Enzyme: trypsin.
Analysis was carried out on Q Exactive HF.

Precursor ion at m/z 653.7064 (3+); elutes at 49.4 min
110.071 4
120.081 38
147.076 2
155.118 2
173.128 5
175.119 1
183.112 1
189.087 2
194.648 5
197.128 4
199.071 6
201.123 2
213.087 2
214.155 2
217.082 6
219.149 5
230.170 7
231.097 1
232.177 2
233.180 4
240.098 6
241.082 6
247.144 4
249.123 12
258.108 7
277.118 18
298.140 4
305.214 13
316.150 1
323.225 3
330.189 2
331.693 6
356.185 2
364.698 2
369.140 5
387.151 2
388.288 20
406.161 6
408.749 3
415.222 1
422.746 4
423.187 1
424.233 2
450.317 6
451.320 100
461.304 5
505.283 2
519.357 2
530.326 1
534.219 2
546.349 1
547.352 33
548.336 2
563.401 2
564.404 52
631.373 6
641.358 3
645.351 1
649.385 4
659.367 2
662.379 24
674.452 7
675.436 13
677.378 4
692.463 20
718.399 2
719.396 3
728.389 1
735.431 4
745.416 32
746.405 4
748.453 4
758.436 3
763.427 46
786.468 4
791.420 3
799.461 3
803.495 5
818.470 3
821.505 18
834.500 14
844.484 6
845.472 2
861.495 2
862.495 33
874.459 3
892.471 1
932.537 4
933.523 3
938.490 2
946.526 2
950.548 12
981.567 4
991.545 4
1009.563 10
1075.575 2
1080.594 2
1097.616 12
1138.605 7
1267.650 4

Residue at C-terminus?
That is lysine (K).

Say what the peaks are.
451.320 [y1]; 564.404 [y2]; 763.427 [b4]; 120.081 [immonium F]; 547.352 [b2]; 862.495 [b5]; 745.416 [b4-18]; 662.379 [b3]; 692.463 [y3]; 821.505 [y4]; 277.118 [internal-FE]; 834.500 [a5]; 305.214 [cleaved tag]; 675.436 [y3-17]; 249.123 [internal-FE-28]; 950.548 [y5]; 1097.616 [y6]; 1009.563 [b6]; 1138.605 [b7]; 258.108 [internal-EQ]; 674.452 [y3-18]; 406.161 [internal-FEE]; 631.373 [internal-K[+304.2071]DT-18]; 240.098 [internal-EQ-18]; 199.071 [internal-DT-18]; 217.082 [internal-DT]; 844.484 [b5-18]; 331.693 [b3^2]; 219.149 [internal-VF-28]; 803.495 [y4-18]; 173.128 [internal-TV-28]; 369.140 [internal-EEQ-18]; 298.140 [internal-DTV-18]; 735.431 [a4]; 991.545 [b6-18]; 422.746 [b5-18^2]; 981.567 [a6]; 932.537 [y5-18]; 1267.650 [b8]; 649.385 [internal-K[+304.2071]DT]; 247.144 [internal-VF]; 748.453 [internal-K[+304.2071]DTV]; 746.405 [b4-17]; 933.523 [y5-17]; 548.336 [internal-K[+304.2071]D]; 387.151 [internal-EEQ]; 534.219 [internal-FEEQ]; 845.472 [b5-17]; 201.123 [internal-TV]; 505.283 [b6^2]; 189.087 [internal-DT-28]; 1080.594 [y6-17]; 519.357 [a2]; 530.326 [b2-17]; 316.150 [internal-DTV]; 645.351 [b3-17]; 183.112 [internal-TV-18]

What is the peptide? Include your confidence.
{"NK[+304.2071]DTVFEEQIK[+304.2071]": "99%"}

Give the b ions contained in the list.
b2, b3, b4, b5, b6, b7 and b8.

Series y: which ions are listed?
y1, y2, y3, y4, y5 and y6.

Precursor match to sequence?
The m/z calculates to 653.7063, so the error is +0.2 ppm.

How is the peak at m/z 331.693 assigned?
Ion b3^2 is the peak at m/z 331.693: the first 3 residues (NKD), charge 2+.